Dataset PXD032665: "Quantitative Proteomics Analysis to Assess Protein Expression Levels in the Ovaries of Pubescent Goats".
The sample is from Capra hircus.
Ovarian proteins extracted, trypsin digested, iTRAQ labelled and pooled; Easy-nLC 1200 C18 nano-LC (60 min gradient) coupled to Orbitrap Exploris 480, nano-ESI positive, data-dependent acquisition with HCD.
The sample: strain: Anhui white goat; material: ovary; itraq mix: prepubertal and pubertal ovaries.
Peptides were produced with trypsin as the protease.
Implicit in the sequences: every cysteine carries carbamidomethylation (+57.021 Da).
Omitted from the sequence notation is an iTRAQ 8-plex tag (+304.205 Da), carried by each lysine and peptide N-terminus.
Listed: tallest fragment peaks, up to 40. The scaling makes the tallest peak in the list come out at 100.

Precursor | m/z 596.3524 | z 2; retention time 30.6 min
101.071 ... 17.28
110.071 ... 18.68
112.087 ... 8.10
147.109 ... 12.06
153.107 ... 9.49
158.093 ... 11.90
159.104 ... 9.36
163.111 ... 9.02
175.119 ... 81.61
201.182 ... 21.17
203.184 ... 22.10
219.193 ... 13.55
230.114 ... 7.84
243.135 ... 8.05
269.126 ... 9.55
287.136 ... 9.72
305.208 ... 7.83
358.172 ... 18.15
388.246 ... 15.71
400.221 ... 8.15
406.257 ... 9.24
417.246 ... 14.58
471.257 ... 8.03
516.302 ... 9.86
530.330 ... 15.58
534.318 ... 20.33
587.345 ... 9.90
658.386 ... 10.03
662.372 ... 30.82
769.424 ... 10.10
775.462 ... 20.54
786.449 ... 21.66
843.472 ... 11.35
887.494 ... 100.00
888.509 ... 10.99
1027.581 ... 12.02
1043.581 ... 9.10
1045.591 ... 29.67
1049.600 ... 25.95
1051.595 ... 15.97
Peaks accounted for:
175.119 → y1+ +R
417.246 → y3+ +LE
530.330 → y4+ +L
658.386 → y5+ +Q
786.449 → y6+ +Q
406.257 → b1+ +T
534.318 → b2+ +Q
662.372 → b3+ +Q
775.462 → b4+ +L
158.093 → y1-NH3+
287.136 → y2-NH3+
400.221 → y3-NH3+
769.424 → y6-NH3+
516.302 → b2-H2O+
587.345 → precursor-H2O++
101.071 → imm. Q
112.087 → imm. R-NH3
Matches:
1. TQQLLER [98%]
Elemental formula: C44[13C]7H90N15[15N]O16
Mass error: -2.0 ppm
Residues whose order the peaks leave open: L5-E6